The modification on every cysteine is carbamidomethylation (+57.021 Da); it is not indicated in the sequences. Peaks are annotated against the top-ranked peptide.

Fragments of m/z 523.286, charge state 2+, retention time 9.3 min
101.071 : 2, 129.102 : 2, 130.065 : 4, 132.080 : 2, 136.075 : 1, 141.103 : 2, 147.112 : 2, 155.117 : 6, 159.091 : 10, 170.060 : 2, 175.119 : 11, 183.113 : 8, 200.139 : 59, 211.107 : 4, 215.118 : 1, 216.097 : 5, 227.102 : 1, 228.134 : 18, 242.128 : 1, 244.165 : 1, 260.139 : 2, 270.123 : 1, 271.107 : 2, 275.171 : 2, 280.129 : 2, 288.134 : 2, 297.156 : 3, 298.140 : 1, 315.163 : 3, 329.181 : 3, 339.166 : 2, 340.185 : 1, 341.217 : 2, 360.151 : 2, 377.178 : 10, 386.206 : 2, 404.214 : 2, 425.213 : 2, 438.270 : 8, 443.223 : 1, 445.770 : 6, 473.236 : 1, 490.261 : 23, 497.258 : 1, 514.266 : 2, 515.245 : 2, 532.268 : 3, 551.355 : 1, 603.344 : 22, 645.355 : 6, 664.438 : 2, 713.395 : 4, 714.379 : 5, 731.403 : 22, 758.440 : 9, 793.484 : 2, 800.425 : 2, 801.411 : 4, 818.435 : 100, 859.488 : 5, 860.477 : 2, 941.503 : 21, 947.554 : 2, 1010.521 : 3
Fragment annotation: y1+ = 175.119, y3+ = 377.178, y4+ = 490.261, y5+ = 603.344, y6+ = 731.403, y7+ = 818.435, b2+ = 228.134, b3+ = 315.163, b4+ = 443.223, y3-NH3+ = 360.151, y4-NH3+ = 473.236, y6-H2O+ = 713.395, y6-NH3+ = 714.379, y7-H2O+ = 800.425, y7-NH3+ = 801.411, b2-NH3+ = 211.107, b3-H2O+ = 297.156, b3-NH3+ = 298.140, b4-H2O+ = 425.213, a2+ = 200.139, SQ internal = 216.097, LSQ internal = 329.181, imm(Q) = 101.071
Possible peptides:
#1 NLSQILSDR (confident, 99%)
Mods: none; Chemical formula: C43H76N14O16; Explained intensity: 69%; Bond coverage: 6 of 8; Order not shown by the fragments: N1-L2, S7-D8

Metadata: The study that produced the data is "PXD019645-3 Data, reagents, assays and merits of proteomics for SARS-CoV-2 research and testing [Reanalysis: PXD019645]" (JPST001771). Sample details: material: cells. Digestion was done with trypsin. Instrument: Orbitrap Fusion Lumos.